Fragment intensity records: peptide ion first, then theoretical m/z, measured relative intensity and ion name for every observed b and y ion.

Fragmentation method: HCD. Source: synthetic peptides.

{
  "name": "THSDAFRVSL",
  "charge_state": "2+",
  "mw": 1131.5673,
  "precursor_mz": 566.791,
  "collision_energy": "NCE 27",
  "data": {"110.071": [3, "imm(H)"],"132.102": [3, "y1"],"219.134": [7, "y2"],"239.114": [56, "b2"],"326.146": [6, "b3"],"408.193": [3, "b7++"],"441.173": [3, "b4"],"457.728": [4, "b8++"],"474.303": [2, "y4"],"501.244": [6, "b9++"],"512.210": [2, "b5"],"516.267": [28, "y9++"],"621.372": [3, "y5"],"692.409": [12, "y6"],"807.436": [17, "y7"],"894.468": [100, "y8"],"1001.480": [2, "b9"]}
}

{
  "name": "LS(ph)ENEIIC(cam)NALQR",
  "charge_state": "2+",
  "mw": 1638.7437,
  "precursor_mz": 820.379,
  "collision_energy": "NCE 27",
  "data": {"175.119": [10, "y1"],"281.090": [1, "b2"],"303.178": [14, "y2"],"416.262": [11, "y3"],"487.299": [8, "y4"],"524.175": [2, "b4"],"601.342": [18, "y5"],"653.218": [5, "b5"],"761.372": [77, "y6"],"766.302": [2, "b6"],"874.456": [100, "y7"],"987.540": [39, "y8"],"1116.583": [12, "y9"],"1230.626": [8, "y10"],"1359.669": [2, "y11"]}
}

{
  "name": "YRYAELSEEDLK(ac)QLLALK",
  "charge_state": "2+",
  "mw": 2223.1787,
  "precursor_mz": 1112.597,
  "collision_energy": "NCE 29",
  "data": {"147.113": [41, "y1"],"260.197": [61, "y2"],"320.172": [9, "b2"],"331.234": [79, "y3"],"444.318": [63, "y4"],"554.272": [10, "b4"],"557.402": [27, "y5"],"683.315": [39, "b5"],"685.461": [16, "y6"],"770.370": [47, "b12++"],"796.399": [28, "b6"],"834.399": [100, "b13++"],"883.431": [10, "b7"],"890.941": [72, "b14++"],"947.483": [6, "b15++"],"968.650": [27, "y8"],"983.002": [31, "b16++"],"1012.473": [18, "b8"],"1141.516": [21, "b9"],"1256.543": [81, "b10"],"1369.627": [33, "b11"],"1539.733": [47, "b12"],"1667.791": [22, "b13"],"1893.959": [18, "b15"],"1964.996": [8, "b16"]}
}

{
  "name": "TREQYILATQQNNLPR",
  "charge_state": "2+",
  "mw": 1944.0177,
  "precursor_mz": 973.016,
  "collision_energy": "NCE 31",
  "data": {"175.119": [26, "y1"],"258.156": [17, "b2"],"272.172": [46, "y2"],"385.256": [12, "y3"],"387.199": [31, "b3"],"499.299": [10, "y4"],"515.257": [12, "b4"],"613.342": [10, "y5"],"678.321": [6, "b5"],"741.400": [14, "y6"],"791.405": [35, "b6"],"837.434": [21, "b14++"],"869.459": [19, "y7"],"904.489": [43, "b7"],"922.492": [24, "y15++"],"970.506": [53, "y8"],"975.526": [31, "b8"],"1041.544": [79, "y9"],"1076.573": [21, "b9"],"1154.628": [100, "y10"],"1204.632": [19, "b10"],"1267.712": [53, "y11"],"1332.691": [11, "b11"],"1430.775": [40, "y12"],"1446.734": [15, "b12"],"1558.834": [35, "y13"],"1560.776": [17, "b13"],"1673.861": [35, "b14"],"1687.876": [46, "y14"]}
}

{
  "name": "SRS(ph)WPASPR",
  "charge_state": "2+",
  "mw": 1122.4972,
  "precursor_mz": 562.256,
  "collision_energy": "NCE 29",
  "data": {"175.119": [22, "y1"],"244.140": [24, "b2"],"272.172": [33, "y2"],"359.204": [12, "y3"],"411.139": [36, "b3"],"518.740": [5, "y8++"],"527.294": [100, "y5"],"713.373": [66, "y6"],"765.308": [10, "b6"],"852.340": [10, "b7"],"880.371": [13, "y7"]}
}

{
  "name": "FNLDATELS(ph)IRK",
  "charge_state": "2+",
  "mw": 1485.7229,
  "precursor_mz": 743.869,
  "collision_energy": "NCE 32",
  "data": {"147.113": [12, "y1"],"262.119": [100, "b2"],"303.214": [11, "y2"],"375.203": [13, "b3"],"416.298": [7, "y3"],"490.230": [13, "b4"],"926.471": [7, "y7"],"997.508": [11, "y8"],"1112.535": [6, "y9"],"1225.619": [5, "y10"]}
}